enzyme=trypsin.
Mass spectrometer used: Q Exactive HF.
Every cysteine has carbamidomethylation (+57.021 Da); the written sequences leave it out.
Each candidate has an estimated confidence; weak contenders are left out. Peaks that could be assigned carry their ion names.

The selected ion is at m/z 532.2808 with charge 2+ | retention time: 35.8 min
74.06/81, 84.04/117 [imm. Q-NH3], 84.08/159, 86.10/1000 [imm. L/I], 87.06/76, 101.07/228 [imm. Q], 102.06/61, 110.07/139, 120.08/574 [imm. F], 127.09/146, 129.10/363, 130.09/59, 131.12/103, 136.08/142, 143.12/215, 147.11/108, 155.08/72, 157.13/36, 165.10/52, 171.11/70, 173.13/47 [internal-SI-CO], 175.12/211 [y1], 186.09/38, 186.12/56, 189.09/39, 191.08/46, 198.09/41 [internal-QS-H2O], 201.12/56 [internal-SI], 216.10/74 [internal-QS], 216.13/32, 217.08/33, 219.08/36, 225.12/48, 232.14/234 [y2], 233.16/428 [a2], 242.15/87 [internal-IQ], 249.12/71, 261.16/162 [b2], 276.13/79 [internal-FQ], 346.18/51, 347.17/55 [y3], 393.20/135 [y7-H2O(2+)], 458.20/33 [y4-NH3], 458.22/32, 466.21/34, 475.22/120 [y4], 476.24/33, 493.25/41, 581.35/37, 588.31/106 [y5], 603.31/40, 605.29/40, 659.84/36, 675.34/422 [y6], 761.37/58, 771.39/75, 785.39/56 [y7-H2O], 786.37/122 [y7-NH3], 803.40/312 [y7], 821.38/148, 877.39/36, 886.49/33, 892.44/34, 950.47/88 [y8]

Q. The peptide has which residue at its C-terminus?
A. R = arginine.

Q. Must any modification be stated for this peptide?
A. No modifications to list.

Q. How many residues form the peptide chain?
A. The peptide has 9 residues.

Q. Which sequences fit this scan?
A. IFQSIQDGR
How sure: secure, 99%
Next best: n/a